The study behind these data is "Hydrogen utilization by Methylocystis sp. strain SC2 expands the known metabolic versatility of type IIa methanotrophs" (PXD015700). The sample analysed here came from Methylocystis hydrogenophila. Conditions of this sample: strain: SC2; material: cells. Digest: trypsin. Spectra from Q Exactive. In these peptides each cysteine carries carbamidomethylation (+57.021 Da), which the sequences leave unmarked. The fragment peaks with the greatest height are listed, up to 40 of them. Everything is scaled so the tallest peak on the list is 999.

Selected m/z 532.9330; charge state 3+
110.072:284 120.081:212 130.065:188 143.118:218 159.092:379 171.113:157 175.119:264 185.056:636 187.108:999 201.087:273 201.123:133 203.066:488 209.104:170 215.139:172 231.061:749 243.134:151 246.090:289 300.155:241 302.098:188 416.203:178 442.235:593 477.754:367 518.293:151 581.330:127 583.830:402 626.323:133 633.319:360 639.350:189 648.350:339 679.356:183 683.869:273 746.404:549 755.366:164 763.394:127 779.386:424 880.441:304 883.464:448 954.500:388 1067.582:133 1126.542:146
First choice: DDAEVLAHLDETLR - 99%
Elemental formula: C67H109N19O26; Calculated monoisotopic mass: 1595.7791 Da; Backbone bonds with an ion: 10 of 13; Observed mass: 1595.777 Da
Identified fragments:
  175.119 y1
  518.293 y4
  633.319 y5
  746.404 y6
  883.464 y7
  442.235 y7++
  954.500 y8
  477.754 y8++
  1067.582 y9
  583.830 y10++
  648.350 y11++
  683.869 y12++
  231.061 b2
  302.098 b3
  639.350 y11-H2O++
  203.066 a2
  201.087 internal AE
  209.104 internal AH
  215.139 internal TL
  300.155 internal AEV
  110.072 Imm-H